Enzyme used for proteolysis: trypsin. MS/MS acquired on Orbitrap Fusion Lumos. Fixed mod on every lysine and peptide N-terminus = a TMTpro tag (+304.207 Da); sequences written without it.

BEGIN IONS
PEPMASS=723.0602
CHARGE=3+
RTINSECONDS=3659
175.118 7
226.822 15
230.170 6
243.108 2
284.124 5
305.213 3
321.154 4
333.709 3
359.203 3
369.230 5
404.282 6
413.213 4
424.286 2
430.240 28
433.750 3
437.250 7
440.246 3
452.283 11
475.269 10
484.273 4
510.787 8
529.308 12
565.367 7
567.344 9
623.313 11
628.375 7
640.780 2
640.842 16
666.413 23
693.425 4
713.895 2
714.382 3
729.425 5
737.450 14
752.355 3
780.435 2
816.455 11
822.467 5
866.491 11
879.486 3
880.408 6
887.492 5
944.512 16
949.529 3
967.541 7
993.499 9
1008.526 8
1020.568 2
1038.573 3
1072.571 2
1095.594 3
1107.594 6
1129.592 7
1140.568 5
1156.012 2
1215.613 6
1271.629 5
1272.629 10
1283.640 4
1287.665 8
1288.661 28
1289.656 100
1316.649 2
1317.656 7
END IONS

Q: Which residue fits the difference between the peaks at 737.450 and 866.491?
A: Gap of 129.041 observed, consistent with residue mass 129.043 for glutamate (E).

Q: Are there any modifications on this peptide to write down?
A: The answer is no.

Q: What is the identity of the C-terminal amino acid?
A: Alanine (A)

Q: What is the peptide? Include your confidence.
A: VYVAETAGQGASTVVPSRA
Estimated confidence: 99%
Also possible: none close

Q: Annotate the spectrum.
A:
ion	m/z
GQG internal	243.108
intact tag	305.213
b1	404.282
y4-NH3	413.213
y4	430.240
y5	529.308
b2	567.344
y6	628.375
b3	666.413
y7	729.425
b4	737.450
y8	816.455
b5	866.491
y9	887.492
y10	944.512
b6-H2O	949.529
b6	967.541
b7-H2O	1020.568
b7	1038.573
y11	1072.571
b8	1095.594
y12	1129.592
Likely interfering peptide: FIQEGEVYR [z=2] - y1 175.118, y3 437.250, b2 565.367, y5 623.313, b3 693.425, y6 752.355, b4 822.467, b5 879.486, y7 880.408, y8 993.499, b6 1008.526, b7 1107.594